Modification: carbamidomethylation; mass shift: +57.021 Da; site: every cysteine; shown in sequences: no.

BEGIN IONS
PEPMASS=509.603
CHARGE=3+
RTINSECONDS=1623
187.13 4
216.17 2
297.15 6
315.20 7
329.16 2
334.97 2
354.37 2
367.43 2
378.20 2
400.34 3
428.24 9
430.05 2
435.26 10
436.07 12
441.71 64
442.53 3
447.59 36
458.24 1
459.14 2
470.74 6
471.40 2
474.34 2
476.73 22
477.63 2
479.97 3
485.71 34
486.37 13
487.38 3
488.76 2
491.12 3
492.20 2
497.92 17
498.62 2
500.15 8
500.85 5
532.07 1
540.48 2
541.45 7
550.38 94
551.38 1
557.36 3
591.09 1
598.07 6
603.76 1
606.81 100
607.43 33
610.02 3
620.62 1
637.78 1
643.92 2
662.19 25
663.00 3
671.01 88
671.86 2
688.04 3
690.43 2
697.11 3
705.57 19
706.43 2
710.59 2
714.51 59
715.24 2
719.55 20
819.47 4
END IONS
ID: VSQLETNSGGPGKPR
Chance of being right: 0.99
Modifications: none | Explained intensity: 66% | Order not fixed by the main ion series: N7-G12, K13-R15
Peak labels:
  187.13 b2
  297.15 b3-H2O
  315.20 b3
  400.34 y3
  428.24 b4
  435.26 y9^2+
  447.59 y13^3+
  476.73 y14^3+ or y10-H2O^2+
  485.71 y10^2+
  550.38 y11^2+
  557.36 b5
  606.81 y12^2+
  662.19 y13-H2O^2+ or y13-NH3^2+
  671.01 y13^2+
  705.57 y14-H2O^2+
  714.51 y14^2+

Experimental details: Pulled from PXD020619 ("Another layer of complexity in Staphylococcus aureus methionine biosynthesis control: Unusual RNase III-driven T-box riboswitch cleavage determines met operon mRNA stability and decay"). Sample: Staphylococcus aureus subsp. aureus str. Newman. Protein cleavage by trypsin. Spectra were acquired by CID fragmentation. Low-resolution MS/MS; allow 0.5 m/z on fragment masses.